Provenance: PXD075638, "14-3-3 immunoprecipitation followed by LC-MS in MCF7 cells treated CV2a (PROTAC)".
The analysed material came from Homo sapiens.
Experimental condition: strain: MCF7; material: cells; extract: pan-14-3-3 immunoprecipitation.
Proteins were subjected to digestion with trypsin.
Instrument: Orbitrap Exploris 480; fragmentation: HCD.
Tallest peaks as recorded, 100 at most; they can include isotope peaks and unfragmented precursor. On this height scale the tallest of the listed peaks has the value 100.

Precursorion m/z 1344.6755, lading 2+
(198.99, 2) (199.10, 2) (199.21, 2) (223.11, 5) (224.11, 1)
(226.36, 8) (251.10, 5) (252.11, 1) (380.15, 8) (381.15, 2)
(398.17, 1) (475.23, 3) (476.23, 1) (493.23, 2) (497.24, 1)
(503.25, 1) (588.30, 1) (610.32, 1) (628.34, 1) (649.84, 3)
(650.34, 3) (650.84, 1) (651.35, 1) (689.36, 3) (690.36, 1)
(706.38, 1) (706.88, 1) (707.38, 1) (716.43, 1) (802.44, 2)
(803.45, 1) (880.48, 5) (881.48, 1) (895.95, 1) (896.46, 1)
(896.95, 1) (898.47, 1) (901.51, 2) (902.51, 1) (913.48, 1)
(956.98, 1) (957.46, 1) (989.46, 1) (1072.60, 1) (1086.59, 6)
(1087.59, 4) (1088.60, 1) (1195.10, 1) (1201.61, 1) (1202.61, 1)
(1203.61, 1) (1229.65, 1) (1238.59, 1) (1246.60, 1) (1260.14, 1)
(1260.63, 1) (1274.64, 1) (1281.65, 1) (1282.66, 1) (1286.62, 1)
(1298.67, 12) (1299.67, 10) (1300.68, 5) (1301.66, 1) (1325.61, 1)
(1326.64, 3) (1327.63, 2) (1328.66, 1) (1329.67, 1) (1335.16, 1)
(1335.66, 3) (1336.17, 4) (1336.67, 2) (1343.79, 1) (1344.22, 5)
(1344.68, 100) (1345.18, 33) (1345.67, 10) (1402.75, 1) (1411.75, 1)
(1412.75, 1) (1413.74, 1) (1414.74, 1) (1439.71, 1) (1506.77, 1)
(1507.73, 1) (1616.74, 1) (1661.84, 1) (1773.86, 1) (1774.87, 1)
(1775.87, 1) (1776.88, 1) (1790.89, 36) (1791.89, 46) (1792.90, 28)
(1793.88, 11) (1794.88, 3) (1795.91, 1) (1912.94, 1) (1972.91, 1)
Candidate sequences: {"VAELYSIHNSGDKSDIQDLLESVR": "90%"}
Modifications: none
Molecular formula: C115H186N32O42
Monoisotopic mass: 2687.3402 Da
Intensity explained: 38%
Backbone bonds with an ion: 8 of 23
Species: Homo sapiens
Measured neutral mass: 2687.336 Da
Order taken from the database: V1-E3, L4-I7, S10-D12, S14-D15, I16-D18, L19-R24
Identified fragments:
m/z 716.43: y6
m/z 913.48: b8
m/z 956.98: y17++
m/z 1072.60: y9
m/z 1195.10: y21++
m/z 1274.64: y11
m/z 1286.62: b12
m/z 1335.66: precursor-H2O++
m/z 1336.17: precursor-H2O++ M+1
m/z 1336.67: precursor-H2O++ M+2
m/z 1344.68: precursor++
m/z 1345.18: precursor++ M+1
m/z 1345.67: precursor++ M+2
m/z 1402.75: y12
m/z 1616.74: b15
m/z 1661.84: y15
m/z 1775.87: y16
m/z 1776.88: y16 M+1
m/z 1912.94: y17
m/z 1972.91: b18